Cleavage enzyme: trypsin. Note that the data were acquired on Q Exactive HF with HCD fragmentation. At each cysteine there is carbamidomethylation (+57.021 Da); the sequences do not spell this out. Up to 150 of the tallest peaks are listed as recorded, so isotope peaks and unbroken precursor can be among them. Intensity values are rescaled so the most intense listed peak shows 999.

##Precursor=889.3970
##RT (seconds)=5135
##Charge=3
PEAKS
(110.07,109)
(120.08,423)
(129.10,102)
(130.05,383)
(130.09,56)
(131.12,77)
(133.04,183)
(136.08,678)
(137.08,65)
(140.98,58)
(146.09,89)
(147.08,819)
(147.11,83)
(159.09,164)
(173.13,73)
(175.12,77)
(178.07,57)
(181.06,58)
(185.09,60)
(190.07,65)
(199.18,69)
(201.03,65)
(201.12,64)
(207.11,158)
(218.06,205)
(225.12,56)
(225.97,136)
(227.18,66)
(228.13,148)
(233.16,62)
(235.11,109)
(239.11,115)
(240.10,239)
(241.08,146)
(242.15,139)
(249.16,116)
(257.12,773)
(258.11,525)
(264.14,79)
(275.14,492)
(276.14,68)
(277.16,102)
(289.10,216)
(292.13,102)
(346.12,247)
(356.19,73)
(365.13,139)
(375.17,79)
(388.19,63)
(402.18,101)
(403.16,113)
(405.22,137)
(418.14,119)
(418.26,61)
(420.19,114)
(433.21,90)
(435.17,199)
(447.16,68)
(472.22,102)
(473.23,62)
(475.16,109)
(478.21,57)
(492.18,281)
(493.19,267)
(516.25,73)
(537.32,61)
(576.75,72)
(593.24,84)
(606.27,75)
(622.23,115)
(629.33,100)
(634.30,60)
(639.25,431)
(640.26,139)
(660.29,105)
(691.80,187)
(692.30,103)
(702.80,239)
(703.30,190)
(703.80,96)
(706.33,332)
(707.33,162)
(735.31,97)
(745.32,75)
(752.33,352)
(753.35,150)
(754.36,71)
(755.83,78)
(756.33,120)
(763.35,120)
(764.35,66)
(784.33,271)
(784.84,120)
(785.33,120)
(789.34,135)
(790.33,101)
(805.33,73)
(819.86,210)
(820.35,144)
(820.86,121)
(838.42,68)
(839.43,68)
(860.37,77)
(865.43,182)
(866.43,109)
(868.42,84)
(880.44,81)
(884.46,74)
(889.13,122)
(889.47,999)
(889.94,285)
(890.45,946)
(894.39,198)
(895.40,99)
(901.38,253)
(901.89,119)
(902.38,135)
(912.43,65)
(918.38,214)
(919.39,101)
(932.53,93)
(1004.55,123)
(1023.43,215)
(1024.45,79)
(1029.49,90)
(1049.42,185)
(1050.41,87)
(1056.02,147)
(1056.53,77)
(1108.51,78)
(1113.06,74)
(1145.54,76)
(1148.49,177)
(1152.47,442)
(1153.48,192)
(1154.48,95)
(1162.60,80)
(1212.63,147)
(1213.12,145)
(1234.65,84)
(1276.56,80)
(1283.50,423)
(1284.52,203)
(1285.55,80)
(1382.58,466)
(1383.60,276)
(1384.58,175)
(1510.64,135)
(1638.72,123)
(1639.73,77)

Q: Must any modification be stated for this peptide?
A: No, none.

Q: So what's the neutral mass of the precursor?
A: 2665.169 Da, the result of (m/z minus 1.00728) times 3.

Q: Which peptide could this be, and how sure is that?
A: YAPTCLGMEEMVQQYLLFGCQQ (prob. 99%)

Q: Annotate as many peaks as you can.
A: [(120.08, "imm(F)"), (130.05, "y1-NH3+"), (133.04, "imm(C(cam))"), (136.08, "imm(Y)"), (137.08, "imm(Y) isotope"), (147.08, "y1+"), (190.07, "internal GC-CO"), (199.18, "internal LL-CO"), (207.11, "a2+"), (218.06, "internal GC"), (227.18, "internal LL"), (228.13, "internal VQ"), (235.11, "b2+"), (249.16, "internal YL-CO"), (257.12, "y2-H2O+"), (258.11, "y2-NH3+"), (264.14, "internal QY-CO"), (275.14, "y2+"), (276.14, "y2+ isotope"), (277.16, "internal YL"), (289.10, "internal CQ"), (292.13, "internal QY"), (346.12, "internal GCQ"), (356.19, "internal VQQ"), (365.13, "internal FGC"), (375.17, "internal TCL"), (405.22, "a4+"), (418.14, "y3-NH3+"), (420.19, "internal QQY"), (433.21, "b4+"), (435.17, "y3+"), (475.16, "y4-NH3+"), (492.18, "y4+"), (493.19, "internal FGCQ"), (593.24, "b5+"), (622.23, "y5-NH3+"), (639.25, "y5+"), (640.26, "y5+ isotope"), (660.29, "internal PTCLGM"), (706.33, "b6+"), (707.33, "b6+ isotope"), (735.31, "y6-NH3+"), (752.33, "y6+"), (763.35, "b7+"), (764.35, "b7+ isotope"), (865.43, "y7+"), (866.43, "y7+ isotope"), (894.39, "b8+"), (895.40, "b8+ isotope"), (1023.43, "b9+"), (1152.47, "b10+"), (1153.48, "b10+ isotope"), (1154.48, "b10+ 2nd isotope"), (1283.50, "b11+"), (1382.58, "b12+"), (1510.64, "b13+"), (1638.72, "b14+"), (1639.73, "b14+ isotope")]

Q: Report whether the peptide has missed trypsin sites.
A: Count: 0.

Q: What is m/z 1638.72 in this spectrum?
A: m/z 1638.72: b14+, the first 14 residues (YAPTCLGMEEMVQQ), charge 1+.

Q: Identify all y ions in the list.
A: y1, y2, y3, y4, y5, y6 and y7.

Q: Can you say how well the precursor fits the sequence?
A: The calculated m/z is 889.3968, so the error is +0.3 ppm.